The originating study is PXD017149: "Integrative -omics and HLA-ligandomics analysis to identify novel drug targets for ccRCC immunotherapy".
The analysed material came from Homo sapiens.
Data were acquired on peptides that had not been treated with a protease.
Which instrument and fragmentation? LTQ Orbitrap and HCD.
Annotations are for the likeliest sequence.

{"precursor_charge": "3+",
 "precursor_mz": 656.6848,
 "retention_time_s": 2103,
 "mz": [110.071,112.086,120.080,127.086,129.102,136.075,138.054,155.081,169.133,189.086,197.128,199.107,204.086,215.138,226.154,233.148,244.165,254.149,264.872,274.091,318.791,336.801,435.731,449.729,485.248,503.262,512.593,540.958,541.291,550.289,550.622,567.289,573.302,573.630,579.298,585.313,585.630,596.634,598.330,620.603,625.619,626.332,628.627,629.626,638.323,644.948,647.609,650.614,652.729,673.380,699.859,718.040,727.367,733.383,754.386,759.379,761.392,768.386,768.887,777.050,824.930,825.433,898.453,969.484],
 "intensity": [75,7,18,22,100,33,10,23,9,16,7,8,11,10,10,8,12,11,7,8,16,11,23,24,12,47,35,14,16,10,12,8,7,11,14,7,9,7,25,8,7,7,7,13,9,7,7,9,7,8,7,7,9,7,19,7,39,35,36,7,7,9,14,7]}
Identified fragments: 233.148 [y2+], 598.330 [b6+], 761.392 [b7+], 898.453 [b8+], 449.729 [b8++], 969.484 [b9+], 485.248 [b9++], 699.859 [b13++], 768.386 [b14++], 824.930 [b15++], 215.138 [y2-H2O+], 626.332 [b12-H2O++], 759.379 [b14-H2O++], 110.071 [H immonium], 112.086 [R-NH3 immonium], 136.075 [Y immonium], 768.887 [b14++ M+1], 825.433 [b15++ M+1]
Sequence: GARLAEYHAKATEHLSTL
Estimated confidence: high, 90%
Monoisotopic mass: 1967.0225 Da
Precursor error: +5.1 ppm
Matched intensity: 36%
Cleavages seen: 8 of 17
Source protein: Apolipoprotein A-I (APOA1, P02647)
Neutral mass: 1967.033 Da
Order not shown by the fragments: G1-E6, K10-E13, T17-L18